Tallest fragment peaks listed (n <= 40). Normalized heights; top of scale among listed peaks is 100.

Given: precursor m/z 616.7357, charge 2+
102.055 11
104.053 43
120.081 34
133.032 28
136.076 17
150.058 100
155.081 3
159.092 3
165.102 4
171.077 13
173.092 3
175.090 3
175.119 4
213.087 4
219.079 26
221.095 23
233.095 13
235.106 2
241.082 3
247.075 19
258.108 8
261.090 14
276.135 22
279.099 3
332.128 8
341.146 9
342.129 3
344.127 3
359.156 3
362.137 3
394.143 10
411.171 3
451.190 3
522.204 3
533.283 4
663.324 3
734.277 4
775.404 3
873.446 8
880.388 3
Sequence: DMFQETMEAM
Certainty: near certain
Could also be: none close
PTMs: none
Calculated monoisotopic mass: 1231.4559 Da
Intensity explained: 75%
Bonds covered: 5 of 9
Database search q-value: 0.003
Protein: Myosin-9 (MYH9, P35579)
Residues: 317-326
Taxon: Homo sapiens
Cleavage: one end was not made by the enzyme
Residues whose order the peaks leave open: D1-M2, E5-E8
Peak assignments:
- 102.055: immonium E
- 104.053: immonium M
- 120.081: immonium F
- 150.058: y1
- 219.079: a2
- 221.095: y2
- 233.095: TM internal
- 247.075: b2
- 258.108: QE internal
- 261.090: ME internal
- 276.135: FQ internal
- 332.128: y3-H2O
- 341.146: QET-H2O internal
- 344.127: ETM-H2O internal
- 359.156: QET internal
- 362.137: ETM internal
- 394.143: b3
- 522.204: b4
- 734.277: b6-H2O

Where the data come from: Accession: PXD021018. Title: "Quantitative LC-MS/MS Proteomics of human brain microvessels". The sample was prepared from Homo sapiens. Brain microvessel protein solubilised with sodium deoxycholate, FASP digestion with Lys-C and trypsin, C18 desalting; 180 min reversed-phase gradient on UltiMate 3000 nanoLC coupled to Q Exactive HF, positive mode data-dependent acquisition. The sample: material: brain microvessels; extract: tryptic peptides (FASP). Digestion: trypsin. Acquired on Q Exactive HF with HCD.